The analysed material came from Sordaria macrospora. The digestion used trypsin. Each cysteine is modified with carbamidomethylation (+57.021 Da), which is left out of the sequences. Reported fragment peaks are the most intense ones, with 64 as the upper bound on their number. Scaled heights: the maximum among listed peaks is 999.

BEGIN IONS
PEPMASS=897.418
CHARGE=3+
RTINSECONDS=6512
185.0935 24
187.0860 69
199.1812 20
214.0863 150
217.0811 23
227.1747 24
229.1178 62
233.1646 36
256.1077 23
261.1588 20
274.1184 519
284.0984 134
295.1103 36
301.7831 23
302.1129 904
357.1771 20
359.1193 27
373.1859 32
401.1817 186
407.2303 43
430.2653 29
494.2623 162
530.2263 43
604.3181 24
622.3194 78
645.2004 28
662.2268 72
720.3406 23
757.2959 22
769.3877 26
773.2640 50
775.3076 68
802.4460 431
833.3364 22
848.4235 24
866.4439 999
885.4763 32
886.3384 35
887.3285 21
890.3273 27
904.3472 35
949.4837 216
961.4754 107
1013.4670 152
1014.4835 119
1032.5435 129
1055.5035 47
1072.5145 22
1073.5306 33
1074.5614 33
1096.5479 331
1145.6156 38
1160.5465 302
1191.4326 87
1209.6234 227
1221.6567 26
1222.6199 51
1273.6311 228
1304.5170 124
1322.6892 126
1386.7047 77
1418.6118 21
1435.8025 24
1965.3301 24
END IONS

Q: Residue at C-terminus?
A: K, that is, lysine.

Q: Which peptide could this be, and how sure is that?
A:
1. DWVESDTDDQLLLFM[+15.9949]PFQSM[+15.9949]LK (secure)

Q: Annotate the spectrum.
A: int LL-28 = 199.18; int ES = 217.08; int LL = 227.17; int VE = 229.12; int LF-28 = 233.16; int LF = 261.16; a2 = 274.12; b2-18 = 284.10; int FM[+15.9949] = 295.11; b2 = 302.11; int DQL = 357.18; int DDQ = 359.12; a3 = 373.19; b3 = 401.18; y3 = 407.23; y4-64 = 430.27; y4 = 494.26; b4 = 530.23; y5-18 = 604.32; y5 = 622.32; int PFQSM[+15.9949]L = 720.34; y6 = 769.39; y7-64 = 802.45; b7 = 833.34; y7-18 = 848.42; y7 = 866.44; y8-64 = 949.48; y8 = 1013.47; y18-17^2 = 1072.51; y9-64 = 1096.55; y9 = 1160.55; b10 = 1191.43; y10-64 = 1209.62; y10 = 1273.63; b11 = 1304.52; y11 = 1386.70; y12-64 = 1435.80

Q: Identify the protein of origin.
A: PITH domain-containing protein (SMACR_05952, A0A8S8ZSY9), residues 238 to 259.

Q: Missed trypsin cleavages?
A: Missed cleavages: none.

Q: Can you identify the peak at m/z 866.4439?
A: Ion: y7. m/z: 866.4439. Corresponds to the last 7 residues (PFQSMLK), charge 1+.